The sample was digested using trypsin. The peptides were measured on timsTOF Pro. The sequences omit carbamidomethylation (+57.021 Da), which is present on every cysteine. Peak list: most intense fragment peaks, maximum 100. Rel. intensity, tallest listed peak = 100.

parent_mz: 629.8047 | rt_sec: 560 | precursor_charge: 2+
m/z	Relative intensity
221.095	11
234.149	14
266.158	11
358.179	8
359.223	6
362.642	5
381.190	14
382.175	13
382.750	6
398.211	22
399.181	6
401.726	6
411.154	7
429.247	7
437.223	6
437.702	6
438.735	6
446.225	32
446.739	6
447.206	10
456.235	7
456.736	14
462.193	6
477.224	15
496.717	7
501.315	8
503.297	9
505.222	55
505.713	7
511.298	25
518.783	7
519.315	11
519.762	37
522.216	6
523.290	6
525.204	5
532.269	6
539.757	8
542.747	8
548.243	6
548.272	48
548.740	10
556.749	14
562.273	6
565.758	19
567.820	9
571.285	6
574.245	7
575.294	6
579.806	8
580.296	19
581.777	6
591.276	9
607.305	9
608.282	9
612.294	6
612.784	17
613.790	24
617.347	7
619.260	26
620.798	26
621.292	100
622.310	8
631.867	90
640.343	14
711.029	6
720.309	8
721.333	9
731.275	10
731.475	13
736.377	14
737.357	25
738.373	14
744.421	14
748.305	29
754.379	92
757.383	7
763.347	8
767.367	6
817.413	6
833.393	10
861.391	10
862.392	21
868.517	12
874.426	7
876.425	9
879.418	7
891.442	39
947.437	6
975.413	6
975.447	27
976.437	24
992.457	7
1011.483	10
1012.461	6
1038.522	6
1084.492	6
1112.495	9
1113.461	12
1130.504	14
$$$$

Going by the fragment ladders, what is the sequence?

Precursor at m/z 629.8047 and 2+, hence neutral mass 1257.595 Da.

We read the y series from the C-terminus, starting from water plus a proton (19.018):
y(n) 398.211: +379.193 = a gap (residues unknown)
y(n) 511.298: +113.087 = L/I
y(n) 640.343: +129.045 = E
y(n) 754.379: +114.036 = N
y(n) 891.442: +137.063 = H
y(n) 1038.522: +147.080 = F
What remains between the final y ion and the whole peptide (MH+)? 220.08 = tentatively G + Y, order unknown

b series, read from the N-terminus, starting from a proton (1.007):
b2 221.095: +220.088 = tentatively G + Y, order unknown
b4 505.222: +284.127 = tentatively F + H, order unknown
b5 619.260: +114.038 = N
b6 748.305: +129.045 = E
b7 861.391: +113.086 = L/I
b8 975.447: +114.056 = N
b9 1112.495: +137.048 = H
From the final b ion to the full peptide (MH+, water subtracted): 128.10 = K

What the steps support is {220.088}FHNELNHK; they leave the rest open. Any L could be I.

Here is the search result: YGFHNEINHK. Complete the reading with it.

- YG: calculated 220.085, observed 220.088
The whole peptide comes to 1257.589 Da, against 1257.595 measured.

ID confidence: 99%
Fragment matches: {"221.095": "b2+", "381.190": "y3-NH3+", "398.211": "y3+", "399.181": "internal-FHN", "437.223": "y7-H2O++", "446.225": "y7++", "477.224": "a4+", "505.222": "b4+", "511.298": "y4+", "519.762": "y8++", "539.757": "y9-NH3++", "548.243": "b9-NH3++", "548.272": "y9++", "556.749": "b9++", "619.260": "b5+", "620.798": "parent-H2O++", "621.292": "parent-NH3++", "640.343": "y5+", "720.309": "a6+", "731.275": "b6-NH3+", "736.377": "y6-H2O+", "737.357": "y6-NH3+", "748.305": "b6+", "754.379": "y6+", "833.393": "a7+", "861.391": "b7+", "874.426": "y7-NH3+", "891.442": "y7+", "947.437": "a8+", "975.447": "b8+", "1038.522": "y8+", "1084.492": "a9+", "1112.495": "b9+"}